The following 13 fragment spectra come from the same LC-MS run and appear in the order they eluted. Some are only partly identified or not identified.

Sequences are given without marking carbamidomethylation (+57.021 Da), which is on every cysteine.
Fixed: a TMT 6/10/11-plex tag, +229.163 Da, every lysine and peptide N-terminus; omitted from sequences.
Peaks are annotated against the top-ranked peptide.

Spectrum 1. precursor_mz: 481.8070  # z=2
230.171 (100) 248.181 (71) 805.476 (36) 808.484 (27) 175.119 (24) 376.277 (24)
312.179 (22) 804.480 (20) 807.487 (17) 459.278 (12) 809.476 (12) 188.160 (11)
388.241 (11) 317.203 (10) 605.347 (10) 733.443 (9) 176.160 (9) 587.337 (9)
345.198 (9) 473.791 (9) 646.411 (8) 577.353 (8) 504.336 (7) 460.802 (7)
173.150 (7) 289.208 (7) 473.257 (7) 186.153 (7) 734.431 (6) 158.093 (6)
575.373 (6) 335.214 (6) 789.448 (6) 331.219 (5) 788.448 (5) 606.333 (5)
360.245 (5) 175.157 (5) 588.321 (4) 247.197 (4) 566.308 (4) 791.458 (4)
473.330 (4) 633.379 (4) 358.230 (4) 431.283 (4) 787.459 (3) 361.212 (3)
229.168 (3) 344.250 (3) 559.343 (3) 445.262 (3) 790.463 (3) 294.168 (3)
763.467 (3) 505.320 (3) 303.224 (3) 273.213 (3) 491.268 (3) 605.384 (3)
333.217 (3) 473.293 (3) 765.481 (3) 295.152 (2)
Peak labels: no assignments
Candidate sequences: none found

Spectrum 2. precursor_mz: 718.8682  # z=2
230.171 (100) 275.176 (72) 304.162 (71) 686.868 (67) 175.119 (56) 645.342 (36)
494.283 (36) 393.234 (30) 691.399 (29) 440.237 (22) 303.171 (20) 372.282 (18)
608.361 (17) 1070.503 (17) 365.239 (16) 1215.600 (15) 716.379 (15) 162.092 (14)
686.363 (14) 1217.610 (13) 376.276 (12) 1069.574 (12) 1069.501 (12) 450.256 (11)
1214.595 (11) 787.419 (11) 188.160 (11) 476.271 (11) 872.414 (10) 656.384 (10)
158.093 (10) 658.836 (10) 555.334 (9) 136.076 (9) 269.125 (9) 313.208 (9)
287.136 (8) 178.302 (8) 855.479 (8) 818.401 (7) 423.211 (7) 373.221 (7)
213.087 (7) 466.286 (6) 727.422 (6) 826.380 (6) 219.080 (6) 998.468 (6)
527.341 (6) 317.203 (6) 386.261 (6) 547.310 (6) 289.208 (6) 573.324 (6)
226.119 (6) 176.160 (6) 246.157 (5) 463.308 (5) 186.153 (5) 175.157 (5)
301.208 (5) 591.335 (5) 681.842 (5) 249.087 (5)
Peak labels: no assignments
Candidate sequences: no peptide assigned

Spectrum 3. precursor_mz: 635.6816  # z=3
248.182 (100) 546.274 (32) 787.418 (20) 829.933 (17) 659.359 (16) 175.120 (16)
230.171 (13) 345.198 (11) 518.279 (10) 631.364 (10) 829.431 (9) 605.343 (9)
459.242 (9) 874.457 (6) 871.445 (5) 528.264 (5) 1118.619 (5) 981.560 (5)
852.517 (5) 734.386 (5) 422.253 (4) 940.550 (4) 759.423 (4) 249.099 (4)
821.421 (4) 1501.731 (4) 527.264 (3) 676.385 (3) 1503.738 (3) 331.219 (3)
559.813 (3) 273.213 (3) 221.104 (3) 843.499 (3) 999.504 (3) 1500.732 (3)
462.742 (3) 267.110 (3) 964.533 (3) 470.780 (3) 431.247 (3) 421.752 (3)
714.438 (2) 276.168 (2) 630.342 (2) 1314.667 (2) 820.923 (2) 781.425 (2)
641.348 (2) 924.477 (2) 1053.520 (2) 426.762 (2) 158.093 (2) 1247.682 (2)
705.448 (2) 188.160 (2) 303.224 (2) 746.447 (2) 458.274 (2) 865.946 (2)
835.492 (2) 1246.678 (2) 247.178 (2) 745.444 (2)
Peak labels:
| m/z | ion |
|---|---|
| 158.093 | y1-NH3 |
| 175.120 | y1 |
| 230.171 | cleaved tag |
| 331.219 | y2 |
| 345.198 | b1 |
| 458.274 | b2 |
| 605.343 | b3 |
| 676.385 | b4 |
| 865.946 | b14++ |
| 964.533 | y8 |
Candidate sequences: {"DIFAGAHANFVTTRR": 0.60}

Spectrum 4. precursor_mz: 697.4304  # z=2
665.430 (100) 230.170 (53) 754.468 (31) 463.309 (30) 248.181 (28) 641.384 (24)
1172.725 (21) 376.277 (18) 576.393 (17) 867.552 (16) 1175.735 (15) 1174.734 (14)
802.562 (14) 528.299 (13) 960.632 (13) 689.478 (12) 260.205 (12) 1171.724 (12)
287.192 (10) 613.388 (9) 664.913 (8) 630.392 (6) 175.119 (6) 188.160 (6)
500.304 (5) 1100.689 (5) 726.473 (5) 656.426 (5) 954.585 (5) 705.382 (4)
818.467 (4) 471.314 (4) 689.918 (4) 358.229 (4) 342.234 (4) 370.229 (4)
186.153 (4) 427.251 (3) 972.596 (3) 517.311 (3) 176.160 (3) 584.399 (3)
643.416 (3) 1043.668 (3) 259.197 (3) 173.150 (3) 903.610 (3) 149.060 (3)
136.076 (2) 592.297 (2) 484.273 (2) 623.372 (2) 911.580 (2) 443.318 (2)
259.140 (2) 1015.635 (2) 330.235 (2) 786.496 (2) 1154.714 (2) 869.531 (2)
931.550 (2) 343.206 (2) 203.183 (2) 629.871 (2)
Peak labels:
| m/z | ion |
|---|---|
| 230.170 | cleaved tag |
| 376.277 | y1 |
| 463.309 | y2 |
| 576.393 | y3 |
| 641.384 | b4-CH4SO |
| 665.430 | prec-CH4SO++ |
| 689.478 | y4 |
| 705.382 | b4 |
| 754.468 | b5-CH4SO |
| 786.496 | y5-NH3 |
| 818.467 | b5 |
| 867.552 | b6-CH4SO |
| 931.550 | b6 |
| 954.585 | b7-CH4SO |
Candidate sequences: {"M[Oxidation]LTNLISK": 0.65}

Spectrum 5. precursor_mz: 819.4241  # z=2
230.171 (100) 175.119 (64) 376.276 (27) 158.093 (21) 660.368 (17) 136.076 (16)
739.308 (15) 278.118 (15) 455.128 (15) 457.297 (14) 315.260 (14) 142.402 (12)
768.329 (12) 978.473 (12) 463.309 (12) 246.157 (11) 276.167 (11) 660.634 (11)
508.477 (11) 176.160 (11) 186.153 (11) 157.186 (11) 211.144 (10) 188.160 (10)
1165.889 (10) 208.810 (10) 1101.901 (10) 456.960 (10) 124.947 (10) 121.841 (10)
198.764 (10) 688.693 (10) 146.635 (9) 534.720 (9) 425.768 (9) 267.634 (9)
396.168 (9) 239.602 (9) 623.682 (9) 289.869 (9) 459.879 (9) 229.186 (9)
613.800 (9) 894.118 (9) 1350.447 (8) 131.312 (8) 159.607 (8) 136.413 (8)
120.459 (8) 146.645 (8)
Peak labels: no assignments
Candidate sequences: no confident match

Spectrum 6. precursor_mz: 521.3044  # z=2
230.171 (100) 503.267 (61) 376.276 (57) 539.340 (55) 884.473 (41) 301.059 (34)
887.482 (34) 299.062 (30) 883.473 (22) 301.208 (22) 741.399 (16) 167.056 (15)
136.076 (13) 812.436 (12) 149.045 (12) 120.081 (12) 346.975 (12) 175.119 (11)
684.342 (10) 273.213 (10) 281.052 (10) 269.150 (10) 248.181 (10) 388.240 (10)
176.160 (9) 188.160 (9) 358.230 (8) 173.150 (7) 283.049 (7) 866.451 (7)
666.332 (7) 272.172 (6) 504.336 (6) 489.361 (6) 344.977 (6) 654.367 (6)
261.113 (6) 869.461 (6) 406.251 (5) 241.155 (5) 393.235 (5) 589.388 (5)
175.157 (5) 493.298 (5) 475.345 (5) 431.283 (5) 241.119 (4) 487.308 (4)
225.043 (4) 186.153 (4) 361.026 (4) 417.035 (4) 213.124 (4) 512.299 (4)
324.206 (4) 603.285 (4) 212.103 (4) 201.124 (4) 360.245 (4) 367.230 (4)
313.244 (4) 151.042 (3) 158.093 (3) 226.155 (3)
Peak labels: no assignments
Candidate sequences: no peptide assigned

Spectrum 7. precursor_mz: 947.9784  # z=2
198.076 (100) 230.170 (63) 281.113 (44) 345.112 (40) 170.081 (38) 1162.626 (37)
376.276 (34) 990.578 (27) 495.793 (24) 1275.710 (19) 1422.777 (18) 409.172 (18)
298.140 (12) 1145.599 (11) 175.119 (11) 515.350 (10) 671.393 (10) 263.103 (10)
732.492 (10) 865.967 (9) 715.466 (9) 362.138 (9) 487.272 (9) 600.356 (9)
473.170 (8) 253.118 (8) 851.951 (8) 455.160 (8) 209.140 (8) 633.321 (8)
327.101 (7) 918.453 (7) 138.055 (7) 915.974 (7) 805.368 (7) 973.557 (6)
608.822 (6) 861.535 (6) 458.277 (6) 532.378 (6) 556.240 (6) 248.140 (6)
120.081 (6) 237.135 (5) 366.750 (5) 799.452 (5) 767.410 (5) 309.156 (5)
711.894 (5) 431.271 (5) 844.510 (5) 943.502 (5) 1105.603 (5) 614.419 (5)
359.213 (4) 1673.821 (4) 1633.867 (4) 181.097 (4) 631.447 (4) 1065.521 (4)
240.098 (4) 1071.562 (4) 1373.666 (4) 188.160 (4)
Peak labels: no assignments
Candidate sequences: no peptide assigned

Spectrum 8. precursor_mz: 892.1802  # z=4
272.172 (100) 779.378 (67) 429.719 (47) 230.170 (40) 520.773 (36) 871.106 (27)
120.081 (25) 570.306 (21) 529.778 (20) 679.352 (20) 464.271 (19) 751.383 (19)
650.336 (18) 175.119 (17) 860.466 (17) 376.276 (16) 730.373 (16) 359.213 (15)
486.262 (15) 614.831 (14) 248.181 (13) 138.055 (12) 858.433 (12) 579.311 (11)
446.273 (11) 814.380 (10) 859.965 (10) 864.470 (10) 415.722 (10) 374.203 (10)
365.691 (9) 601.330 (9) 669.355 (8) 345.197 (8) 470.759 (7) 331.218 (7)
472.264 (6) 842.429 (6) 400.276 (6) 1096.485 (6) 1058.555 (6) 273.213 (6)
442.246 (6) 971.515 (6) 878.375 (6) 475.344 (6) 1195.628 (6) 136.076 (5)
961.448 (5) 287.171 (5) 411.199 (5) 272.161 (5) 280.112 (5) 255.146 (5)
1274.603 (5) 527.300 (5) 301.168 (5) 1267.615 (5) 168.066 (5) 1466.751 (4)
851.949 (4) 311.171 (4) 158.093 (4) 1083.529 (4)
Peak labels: no assignments
Candidate sequences: no peptide assigned

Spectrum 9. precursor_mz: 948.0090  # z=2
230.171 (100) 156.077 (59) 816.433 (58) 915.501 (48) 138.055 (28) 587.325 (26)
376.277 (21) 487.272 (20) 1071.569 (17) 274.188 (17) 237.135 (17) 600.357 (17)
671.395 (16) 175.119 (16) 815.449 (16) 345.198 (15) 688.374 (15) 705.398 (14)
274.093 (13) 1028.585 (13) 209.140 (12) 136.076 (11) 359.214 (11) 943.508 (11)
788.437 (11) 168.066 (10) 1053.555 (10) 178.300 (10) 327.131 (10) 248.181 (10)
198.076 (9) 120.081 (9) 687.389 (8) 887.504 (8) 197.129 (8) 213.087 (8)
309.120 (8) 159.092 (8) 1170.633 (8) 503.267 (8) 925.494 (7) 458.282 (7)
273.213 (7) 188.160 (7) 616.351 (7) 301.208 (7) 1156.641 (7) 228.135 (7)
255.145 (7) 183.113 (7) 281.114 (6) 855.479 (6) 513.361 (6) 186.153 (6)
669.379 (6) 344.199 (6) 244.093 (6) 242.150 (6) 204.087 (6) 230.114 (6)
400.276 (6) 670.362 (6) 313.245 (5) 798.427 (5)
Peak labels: no assignments
Candidate sequences: unassigned

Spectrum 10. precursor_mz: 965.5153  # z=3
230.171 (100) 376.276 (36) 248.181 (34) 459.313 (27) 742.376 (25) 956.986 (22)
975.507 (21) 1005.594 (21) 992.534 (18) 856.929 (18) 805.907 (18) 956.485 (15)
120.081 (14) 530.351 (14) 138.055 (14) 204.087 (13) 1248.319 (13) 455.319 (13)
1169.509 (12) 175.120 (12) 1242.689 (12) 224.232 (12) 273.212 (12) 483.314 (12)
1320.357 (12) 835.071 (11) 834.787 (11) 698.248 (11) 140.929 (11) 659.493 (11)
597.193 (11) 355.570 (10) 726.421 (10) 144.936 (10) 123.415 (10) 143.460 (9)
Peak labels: no assignments
Candidate sequences: no reliable match

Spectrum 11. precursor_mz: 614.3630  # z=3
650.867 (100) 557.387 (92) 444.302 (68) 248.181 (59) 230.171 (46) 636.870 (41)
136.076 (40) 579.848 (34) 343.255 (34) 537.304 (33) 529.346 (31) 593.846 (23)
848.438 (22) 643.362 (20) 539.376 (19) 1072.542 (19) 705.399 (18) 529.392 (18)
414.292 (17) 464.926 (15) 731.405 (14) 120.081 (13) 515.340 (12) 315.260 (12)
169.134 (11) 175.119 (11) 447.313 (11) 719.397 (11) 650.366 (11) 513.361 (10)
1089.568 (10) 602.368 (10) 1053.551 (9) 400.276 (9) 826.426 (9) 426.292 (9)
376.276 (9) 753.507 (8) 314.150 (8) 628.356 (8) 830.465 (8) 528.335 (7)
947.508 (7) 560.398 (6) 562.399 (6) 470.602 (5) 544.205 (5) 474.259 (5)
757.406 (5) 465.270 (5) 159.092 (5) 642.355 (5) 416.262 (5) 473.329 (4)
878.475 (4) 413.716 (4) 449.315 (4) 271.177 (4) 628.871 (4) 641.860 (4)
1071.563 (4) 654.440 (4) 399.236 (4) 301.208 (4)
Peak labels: no assignments
Candidate sequences: unassigned

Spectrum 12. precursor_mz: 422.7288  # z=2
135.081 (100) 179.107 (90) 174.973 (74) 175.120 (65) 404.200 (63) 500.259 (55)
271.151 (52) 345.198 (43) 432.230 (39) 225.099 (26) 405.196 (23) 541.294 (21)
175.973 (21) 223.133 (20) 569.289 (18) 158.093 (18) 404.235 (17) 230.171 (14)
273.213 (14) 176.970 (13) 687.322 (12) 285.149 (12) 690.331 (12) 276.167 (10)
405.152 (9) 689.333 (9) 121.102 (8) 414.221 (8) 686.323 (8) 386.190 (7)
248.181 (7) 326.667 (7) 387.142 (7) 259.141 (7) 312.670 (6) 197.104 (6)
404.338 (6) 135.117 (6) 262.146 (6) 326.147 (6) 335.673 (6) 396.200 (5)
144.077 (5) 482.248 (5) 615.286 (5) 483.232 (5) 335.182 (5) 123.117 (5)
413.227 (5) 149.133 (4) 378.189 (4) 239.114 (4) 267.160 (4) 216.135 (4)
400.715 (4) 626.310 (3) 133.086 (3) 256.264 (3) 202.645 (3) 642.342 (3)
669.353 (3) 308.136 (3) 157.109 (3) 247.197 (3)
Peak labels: no assignments
Candidate sequences: not identified

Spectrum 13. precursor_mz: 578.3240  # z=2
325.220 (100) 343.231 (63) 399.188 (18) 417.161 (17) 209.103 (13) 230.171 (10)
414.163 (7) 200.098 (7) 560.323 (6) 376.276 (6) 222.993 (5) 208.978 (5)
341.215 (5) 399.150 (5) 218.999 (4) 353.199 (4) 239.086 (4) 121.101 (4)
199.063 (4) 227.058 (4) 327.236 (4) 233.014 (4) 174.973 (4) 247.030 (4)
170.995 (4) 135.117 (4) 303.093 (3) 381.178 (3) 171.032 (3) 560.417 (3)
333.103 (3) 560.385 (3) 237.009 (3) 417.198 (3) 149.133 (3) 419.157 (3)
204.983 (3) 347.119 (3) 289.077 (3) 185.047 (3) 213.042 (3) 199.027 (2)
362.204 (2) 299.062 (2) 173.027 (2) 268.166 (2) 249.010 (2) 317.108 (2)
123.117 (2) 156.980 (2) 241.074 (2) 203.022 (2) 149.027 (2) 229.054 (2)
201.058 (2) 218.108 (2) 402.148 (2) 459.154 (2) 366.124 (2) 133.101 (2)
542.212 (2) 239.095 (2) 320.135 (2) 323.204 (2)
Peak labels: no assignments
Candidate sequences: unknown

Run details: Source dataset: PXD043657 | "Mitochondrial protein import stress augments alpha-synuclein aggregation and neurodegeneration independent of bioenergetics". In terms of species, the sample is from Mus musculus. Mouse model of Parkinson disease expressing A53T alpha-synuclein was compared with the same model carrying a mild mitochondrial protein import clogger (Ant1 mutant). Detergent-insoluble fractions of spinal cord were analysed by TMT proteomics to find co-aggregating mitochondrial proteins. Conditions of this sample: material: spinal cord, Triton X-100 insoluble fraction; extract: 0.5% Triton X-100 insoluble fraction. Enzymatic digestion was performed using trypsin. Spectra were acquired on Orbitrap Fusion Lumos.